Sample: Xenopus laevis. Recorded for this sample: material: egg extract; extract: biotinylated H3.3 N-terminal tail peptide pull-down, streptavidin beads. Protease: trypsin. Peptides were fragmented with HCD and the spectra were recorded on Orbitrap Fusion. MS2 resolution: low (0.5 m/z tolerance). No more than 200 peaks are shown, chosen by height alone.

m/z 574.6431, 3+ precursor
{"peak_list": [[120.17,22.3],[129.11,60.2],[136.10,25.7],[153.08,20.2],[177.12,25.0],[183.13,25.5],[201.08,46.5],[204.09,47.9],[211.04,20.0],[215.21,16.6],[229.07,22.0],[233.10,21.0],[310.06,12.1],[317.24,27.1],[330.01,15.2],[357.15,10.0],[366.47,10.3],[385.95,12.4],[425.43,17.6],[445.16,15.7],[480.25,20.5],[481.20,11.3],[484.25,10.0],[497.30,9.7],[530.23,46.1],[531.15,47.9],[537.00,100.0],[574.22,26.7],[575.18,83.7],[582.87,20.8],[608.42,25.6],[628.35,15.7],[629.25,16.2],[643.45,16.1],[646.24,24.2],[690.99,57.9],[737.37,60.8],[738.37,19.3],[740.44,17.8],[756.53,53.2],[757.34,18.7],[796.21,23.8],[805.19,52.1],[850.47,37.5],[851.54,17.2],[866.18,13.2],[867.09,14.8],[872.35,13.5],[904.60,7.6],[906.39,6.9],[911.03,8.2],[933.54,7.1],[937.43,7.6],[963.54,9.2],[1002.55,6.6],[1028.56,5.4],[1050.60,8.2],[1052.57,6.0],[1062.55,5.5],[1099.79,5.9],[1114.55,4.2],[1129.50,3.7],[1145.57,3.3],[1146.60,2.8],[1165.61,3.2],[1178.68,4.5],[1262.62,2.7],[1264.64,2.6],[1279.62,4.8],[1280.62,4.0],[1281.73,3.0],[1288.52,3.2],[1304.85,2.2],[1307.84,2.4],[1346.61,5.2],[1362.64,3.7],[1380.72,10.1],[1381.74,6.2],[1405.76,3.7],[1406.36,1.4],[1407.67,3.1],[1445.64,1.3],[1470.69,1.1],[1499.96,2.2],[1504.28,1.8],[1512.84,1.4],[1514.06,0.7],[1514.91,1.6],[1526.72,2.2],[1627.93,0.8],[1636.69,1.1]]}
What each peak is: 129.11 y1-18, 136.10 immonium Y, 183.13 a2, 204.09 y2, 211.04 b2, 317.24 y3, 480.25 y4, 484.25 b9-18^2, 530.23 a5, 537.00 y14^3, 582.87 y10^2, 608.42 y5, 690.99 y12^2, 737.37 y6, 738.37 y6 M+1, 756.53 y13^2, 805.19 y14^2, 850.47 y7, 851.54 y7 M+1, 872.35 b8, 963.54 y8, 1050.60 y9, 1114.55 b10, 1262.62 y11-17, 1279.62 y11, 1280.62 y11 M+1, 1362.64 y12-18, 1380.72 y12, 1381.74 y12 M+1, 1405.76 b12
Call: IPMTDNSLIEKYLGK
P(correct): 0.99
Modified residues: none
Formula: C77H128N18O24S
Calculated mass: 1720.9070 Da
Intensity explained: 52%
Backbone bonds with an ion: 13 of 14
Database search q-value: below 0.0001
Organism: Xenopus laevis
Order not shown by the fragments: G14-K15